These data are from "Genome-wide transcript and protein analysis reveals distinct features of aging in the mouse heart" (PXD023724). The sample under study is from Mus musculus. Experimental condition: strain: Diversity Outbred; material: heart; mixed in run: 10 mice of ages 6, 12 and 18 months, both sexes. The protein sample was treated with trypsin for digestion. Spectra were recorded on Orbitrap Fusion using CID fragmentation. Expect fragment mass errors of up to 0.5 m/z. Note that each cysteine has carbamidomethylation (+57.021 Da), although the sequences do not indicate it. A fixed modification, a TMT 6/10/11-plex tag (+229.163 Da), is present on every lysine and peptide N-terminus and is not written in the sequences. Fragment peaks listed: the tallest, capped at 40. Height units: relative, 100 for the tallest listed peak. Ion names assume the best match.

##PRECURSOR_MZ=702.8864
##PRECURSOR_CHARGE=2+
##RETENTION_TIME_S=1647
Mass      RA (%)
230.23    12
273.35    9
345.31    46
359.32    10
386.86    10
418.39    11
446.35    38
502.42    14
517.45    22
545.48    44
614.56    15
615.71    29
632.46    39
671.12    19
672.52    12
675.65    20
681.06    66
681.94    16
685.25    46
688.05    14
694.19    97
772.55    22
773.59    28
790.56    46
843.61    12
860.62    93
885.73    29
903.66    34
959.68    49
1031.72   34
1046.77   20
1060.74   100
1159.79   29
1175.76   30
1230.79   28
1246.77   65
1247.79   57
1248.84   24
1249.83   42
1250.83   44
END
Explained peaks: 502.42: y4; 773.59: y7; 860.62: y8; 959.68: y9; 1060.74: y10; 345.31: b1; 446.35: b2; 545.48: b3; 632.46: b4; 790.56: b6; 903.66: b7; 1031.72: b8; 1159.79: b9; 1230.79: b10; 843.61: y8-NH3; 614.56: b4-H2O; 772.55: b6-H2O; 885.73: b7-H2O; 418.39: a2; 517.45: a3; 694.19: precursor-H2O(2+)
Assignment: DTVSASLQQAR
Confidence: near certain
Competing matches: none
Modified residues: only the fixed ones
Theoretical neutral mass: 1403.7571 Da
Share of listed intensity explained: 60%
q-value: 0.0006
Source protein: Vacuolar fusion protein MON1 homolog A (Mon1a, Q6PDG8)
Taxon: Mus musculus
Precursor neutral mass: 1403.758 Da
Stretches of unproven order: A5-S6